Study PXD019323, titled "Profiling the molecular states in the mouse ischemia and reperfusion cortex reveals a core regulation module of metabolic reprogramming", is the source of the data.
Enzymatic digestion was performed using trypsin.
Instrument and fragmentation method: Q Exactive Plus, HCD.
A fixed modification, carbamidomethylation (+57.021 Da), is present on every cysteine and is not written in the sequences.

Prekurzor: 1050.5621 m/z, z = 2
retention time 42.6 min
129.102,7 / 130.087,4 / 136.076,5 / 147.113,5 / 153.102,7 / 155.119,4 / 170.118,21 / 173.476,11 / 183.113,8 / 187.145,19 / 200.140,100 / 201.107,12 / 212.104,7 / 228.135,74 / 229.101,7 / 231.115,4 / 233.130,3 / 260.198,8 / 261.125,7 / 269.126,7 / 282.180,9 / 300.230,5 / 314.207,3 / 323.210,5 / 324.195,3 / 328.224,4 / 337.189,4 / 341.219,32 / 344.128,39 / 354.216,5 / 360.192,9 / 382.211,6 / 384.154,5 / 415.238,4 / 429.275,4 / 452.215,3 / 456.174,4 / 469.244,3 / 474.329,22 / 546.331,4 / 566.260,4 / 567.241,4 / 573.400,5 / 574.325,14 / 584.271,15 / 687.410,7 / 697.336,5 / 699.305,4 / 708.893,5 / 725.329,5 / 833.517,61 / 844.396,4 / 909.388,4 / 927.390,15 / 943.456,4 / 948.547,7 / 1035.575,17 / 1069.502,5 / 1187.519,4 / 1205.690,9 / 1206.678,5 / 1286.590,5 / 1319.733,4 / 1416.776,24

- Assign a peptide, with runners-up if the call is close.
  - NLIPMDPNGLSDPYVK(hib)LK | 90%

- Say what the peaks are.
  147.113 -> y_1 | 260.198 -> y_2 | 474.329 -> y_3 | 573.400 -> y_4 | 833.517 -> y_6 | 948.547 -> y_7 | 1035.575 -> y_8 | 1205.690 -> y_10 | 1319.733 -> y_11 | 1416.776 -> y_12 | 708.893 -> y_12++ | 228.135 -> b_2 | 341.219 -> b_3 | 129.102 -> y_1-H2O | 130.087 -> y_1-NH3 | 323.210 -> b_3-H2O | 324.195 -> b_3-NH3 | 200.140 -> a_2 | 201.107 -> internal PM-CO | 212.104 -> internal PN | 229.101 -> internal PM | 233.130 -> internal PY-CO | 261.125 -> internal PY | 269.126 -> internal PNG | 300.230 -> internal K(hib)L-CO | 314.207 -> internal VK(hib) | 328.224 -> internal K(hib)L | 344.128 -> internal PMD | 360.192 -> internal PYV | 382.211 -> internal PNGL | 384.154 -> internal DPNG | 469.244 -> internal PNGLS | 574.325 -> internal PYVK(hib) | 584.271 -> internal PNGLSD | 687.410 -> internal PYVK(hib)L | 136.076 -> imm. Y

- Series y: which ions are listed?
  y1, y2, y3, y4, y6, y7, y8, y10, y11 and y12.

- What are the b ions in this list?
  b2 and b3.

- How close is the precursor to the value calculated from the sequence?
  m/z calculated: 1050.5559. Resulting error: +5.9 ppm.